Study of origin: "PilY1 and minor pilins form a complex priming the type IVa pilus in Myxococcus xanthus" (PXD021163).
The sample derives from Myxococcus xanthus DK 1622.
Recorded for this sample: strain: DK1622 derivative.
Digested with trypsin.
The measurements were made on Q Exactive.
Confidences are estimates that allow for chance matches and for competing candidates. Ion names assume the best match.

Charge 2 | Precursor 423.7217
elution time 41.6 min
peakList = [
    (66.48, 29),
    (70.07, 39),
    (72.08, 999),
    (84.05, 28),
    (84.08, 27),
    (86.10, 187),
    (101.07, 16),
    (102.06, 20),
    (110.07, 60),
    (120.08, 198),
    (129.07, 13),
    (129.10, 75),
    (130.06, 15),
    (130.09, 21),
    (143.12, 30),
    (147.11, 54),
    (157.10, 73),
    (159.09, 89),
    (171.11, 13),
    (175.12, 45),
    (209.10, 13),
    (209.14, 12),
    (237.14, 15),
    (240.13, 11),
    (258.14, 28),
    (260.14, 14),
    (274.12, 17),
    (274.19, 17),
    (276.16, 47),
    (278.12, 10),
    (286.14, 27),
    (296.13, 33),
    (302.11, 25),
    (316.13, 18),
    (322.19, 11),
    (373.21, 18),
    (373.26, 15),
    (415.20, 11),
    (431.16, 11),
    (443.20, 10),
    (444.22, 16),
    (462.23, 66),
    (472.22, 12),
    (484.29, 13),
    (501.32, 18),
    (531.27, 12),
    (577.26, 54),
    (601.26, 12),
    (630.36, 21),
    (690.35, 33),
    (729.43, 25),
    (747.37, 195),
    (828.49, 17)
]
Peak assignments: 147.11 -> y1; 276.16 -> y2; 462.23 -> y3; 577.26 -> y4; 690.35 -> y5; 747.37 -> y6; 157.10 -> b2; 130.09 -> y1-NH3; 258.14 -> y2-H2O; 444.22 -> y3-H2O; 129.10 -> a2; 143.12 -> GL-CO internal; 171.11 -> GL internal; 274.12 -> DW-CO internal; 286.14 -> GLD internal; 302.11 -> DW internal; 316.13 -> WE internal; 431.16 -> DWE internal; 472.22 -> GLDW internal; 72.08 -> imm(V); 84.05 -> imm(E-H2O); 84.08 -> imm(K-NH3); 86.10 -> imm(L/I); 102.06 -> imm(E); 159.09 -> imm(W)
Best match: VGLDWEK
How sure: 0.99
Elemental formula: C39H59N9O12
Calculated mass: 845.4283 Da
Precursor mass error: +0.6 ppm
Share of listed intensity explained: 75%
Backbone bonds with an ion: 6 of 6
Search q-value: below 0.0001
Looks chimeric with: FSAHVVEQVVR [z=3] - 175.12 -> y1; 274.19 -> y2; 373.26 -> y3; 443.20 -> b4; 501.32 -> y4; 630.36 -> y5; 828.49 -> y7